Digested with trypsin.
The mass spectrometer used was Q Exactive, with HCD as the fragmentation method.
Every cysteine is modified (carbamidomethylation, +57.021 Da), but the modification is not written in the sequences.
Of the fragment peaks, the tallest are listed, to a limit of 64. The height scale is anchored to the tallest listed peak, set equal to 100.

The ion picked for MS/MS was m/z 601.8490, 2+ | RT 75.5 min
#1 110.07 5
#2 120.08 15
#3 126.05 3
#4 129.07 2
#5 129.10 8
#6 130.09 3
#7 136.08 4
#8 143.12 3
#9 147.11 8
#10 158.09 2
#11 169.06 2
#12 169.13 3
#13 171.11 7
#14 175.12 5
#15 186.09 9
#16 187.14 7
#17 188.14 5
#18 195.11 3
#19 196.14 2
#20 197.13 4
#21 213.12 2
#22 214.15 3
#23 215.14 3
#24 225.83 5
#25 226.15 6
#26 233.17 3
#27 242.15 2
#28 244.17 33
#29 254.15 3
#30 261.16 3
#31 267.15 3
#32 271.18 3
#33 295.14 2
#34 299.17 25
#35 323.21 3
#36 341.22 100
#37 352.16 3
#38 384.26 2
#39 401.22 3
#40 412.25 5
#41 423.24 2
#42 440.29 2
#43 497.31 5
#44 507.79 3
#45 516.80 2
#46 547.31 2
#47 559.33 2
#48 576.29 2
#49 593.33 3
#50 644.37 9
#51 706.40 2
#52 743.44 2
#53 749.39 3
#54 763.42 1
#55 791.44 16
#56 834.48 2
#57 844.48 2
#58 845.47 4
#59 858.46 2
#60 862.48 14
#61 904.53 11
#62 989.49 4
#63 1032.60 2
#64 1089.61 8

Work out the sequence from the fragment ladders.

A precursor at m/z 601.8490 with charge 2+ means a neutral mass of 1201.683 Da.

y series, C-terminal residue first, counted from water plus a proton (19.018):
y1 147.11: +128.09 = K
y2 244.17: +97.06 = P
y3 341.22: +97.05 = P
y4 440.29: +99.07 = V
y5 497.31: +57.02 = G
y6 644.37: +147.06 = F
y7 791.44: +147.07 = F
y8 904.53: +113.09 = L/I
y10 1089.61: +185.08 = possibly A + N, or G + Q (order not shown)
Final y -> MH+: 113.08 = L/I

b series | from N-terminus | start H+ (1.007):
b2 171.11: +170.10 = possibly A + V, or G + L/I (order not shown)
b3 299.17: +128.06 = Q
b4 412.25: +113.08 = L/I
b5 559.33: +147.08 = F
b6 706.40: +147.07 = F
b8 862.48: +156.08 = possibly G + V (order not shown)
Gap between the last b ion and the whole peptide (MH+, less water): 322.20 = a stretch that the mass alone does not identify

Joining the ladders at b 171.11 and y 1089.61: 57.02 = G

The sequence assigned to this spectrum is IGQLFFGVPPK, and its computed mass is 1201.686 Da. Note that the steps do not separate L from I.

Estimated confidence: 99%
What each peak is: 341.22 y3, 244.17 y2, 299.17 b3, 791.44 y7, 120.08 imm. F, 862.48 b8, 904.53 y8, 644.37 y6, 186.09 internal GQ, 147.11 y1, 1089.61 y10, 129.10 y1-18, 171.11 b2, 226.15 y2-18, 497.31 y5, 412.25 b4, 197.13 internal VP, 352.16 internal FFG, 261.16 internal LF, 323.21 y3-18, 271.18 a3, 214.15 internal QL-28, 143.12 a2, 401.22 internal FGVP, 169.13 internal VP-28, 130.09 y1-17, 195.11 internal PP, 254.15 internal GVP, 267.15 internal FF-28, 233.17 internal LF-28, 295.14 internal FF, 559.33 b5, 516.80 y9^2, 384.26 a4, 834.48 a8, 440.29 y4, 706.40 b6, 158.09 internal GQ-28, 242.15 internal QL, 844.48 b8-18